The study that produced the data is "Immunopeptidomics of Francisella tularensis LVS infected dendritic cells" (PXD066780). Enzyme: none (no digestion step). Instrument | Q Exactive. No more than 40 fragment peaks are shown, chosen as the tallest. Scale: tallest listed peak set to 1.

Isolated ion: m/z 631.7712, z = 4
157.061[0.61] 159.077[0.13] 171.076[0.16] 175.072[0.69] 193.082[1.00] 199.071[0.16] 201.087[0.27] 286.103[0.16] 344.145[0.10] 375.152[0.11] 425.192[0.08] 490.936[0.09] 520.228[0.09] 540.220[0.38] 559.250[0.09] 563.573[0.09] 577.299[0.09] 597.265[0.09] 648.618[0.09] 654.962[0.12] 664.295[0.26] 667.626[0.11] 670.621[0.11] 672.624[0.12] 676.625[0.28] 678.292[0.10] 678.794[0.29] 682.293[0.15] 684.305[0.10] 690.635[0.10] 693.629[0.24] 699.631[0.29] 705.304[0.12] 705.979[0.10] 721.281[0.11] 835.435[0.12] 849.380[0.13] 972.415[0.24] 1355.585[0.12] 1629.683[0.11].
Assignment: DSM[+15.9949]KNEKDDLYKDSSGNTSAESS
Match probability: 90%
Chemical formula: C99H158N28O47S; Monoisotopic mass: 2523.0555 Da; Precursor error: +0.1 ppm; Share of listed intensity explained: 50%; Bonds covered: 7 of 22; Measured neutral mass: 2523.056 Da
Fragment annotation: 193.082 -> y2, 175.072 -> a2, 540.220 -> b9^2, 201.087 -> int AE, 972.415 -> b17^2, 286.103 -> b3-CH4SO, 682.293 -> b18^3, 159.077 -> int SA, 849.380 -> b7, 1355.585 -> b11, 375.152 -> y4-H2O, 721.281 -> b6, 678.292 -> b11^2, 344.145 -> int DDL, 648.618 -> b17^3, 425.192 -> b7^2